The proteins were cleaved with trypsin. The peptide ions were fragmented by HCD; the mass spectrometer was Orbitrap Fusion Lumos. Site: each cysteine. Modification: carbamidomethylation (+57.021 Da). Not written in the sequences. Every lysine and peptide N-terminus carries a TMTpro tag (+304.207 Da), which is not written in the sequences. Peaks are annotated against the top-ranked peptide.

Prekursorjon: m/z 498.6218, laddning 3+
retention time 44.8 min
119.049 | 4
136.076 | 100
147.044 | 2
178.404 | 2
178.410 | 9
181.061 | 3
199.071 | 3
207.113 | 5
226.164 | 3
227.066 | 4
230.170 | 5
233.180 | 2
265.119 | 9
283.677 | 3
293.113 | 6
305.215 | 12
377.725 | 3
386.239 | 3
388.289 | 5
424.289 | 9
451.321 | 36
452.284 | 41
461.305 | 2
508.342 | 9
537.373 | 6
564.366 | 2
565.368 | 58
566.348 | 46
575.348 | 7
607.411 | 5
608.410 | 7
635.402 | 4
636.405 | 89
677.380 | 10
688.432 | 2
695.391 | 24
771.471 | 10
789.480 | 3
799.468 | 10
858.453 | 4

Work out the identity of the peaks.
* 451.321 = y1+
* 226.164 = y1++
* 566.348 = y2+
* 283.677 = y2++
* 695.391 = y3+
* 858.453 = y4+
* 452.284 = b1+
* 565.368 = b2+
* 636.405 = b3+
* 799.468 = b4+
* 677.380 = y3-H2O+
* 424.289 = a1+
* 537.373 = a2+
* 608.410 = a3+
* 771.471 = a4+
* 265.119 = YE-CO internal
* 293.113 = YE internal
* 136.076 = imm. Y
* 305.215 = cleaved tag

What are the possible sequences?
1. FLAYEDK (prob. 99%)

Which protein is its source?
Lactoylglutathione lyase (GLO1, Q04760), residues 72 to 78.